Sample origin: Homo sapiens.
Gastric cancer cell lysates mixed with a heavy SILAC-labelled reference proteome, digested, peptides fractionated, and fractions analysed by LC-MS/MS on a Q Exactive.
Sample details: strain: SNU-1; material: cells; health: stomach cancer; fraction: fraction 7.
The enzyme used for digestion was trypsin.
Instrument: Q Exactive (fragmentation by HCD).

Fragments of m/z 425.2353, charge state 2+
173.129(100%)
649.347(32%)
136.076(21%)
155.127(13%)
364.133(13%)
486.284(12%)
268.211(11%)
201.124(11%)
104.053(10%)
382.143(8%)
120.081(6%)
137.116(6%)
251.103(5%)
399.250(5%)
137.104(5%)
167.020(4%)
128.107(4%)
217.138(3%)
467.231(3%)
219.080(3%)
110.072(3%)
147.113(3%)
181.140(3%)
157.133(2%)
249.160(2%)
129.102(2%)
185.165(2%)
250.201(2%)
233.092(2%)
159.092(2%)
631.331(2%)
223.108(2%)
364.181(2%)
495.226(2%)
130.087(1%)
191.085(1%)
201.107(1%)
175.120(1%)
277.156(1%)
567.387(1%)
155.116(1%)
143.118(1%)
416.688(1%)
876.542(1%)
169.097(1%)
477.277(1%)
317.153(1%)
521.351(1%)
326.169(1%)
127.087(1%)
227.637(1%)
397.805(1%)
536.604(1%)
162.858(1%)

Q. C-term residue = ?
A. Lysine [K].

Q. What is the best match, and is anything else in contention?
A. SLYSMIK(+8) [99%]

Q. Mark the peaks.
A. immonium M 104.053, immonium Y 136.076, y1-H2O 137.116, y1 155.127, a2 173.129, int SM-CO 191.085, b2 201.124, int SM 219.080, int YS-CO 223.108, int YS-H2O 233.092, int LY-CO 249.160, y2-H2O 250.201, int YS 251.103, y2 268.211, int LY 277.156, int YSM-H2O 364.133, b3 364.181, int YSM 382.143, y3 399.250, y4 486.284, int LYSM 495.226, y5-H2O 631.331, y5 649.347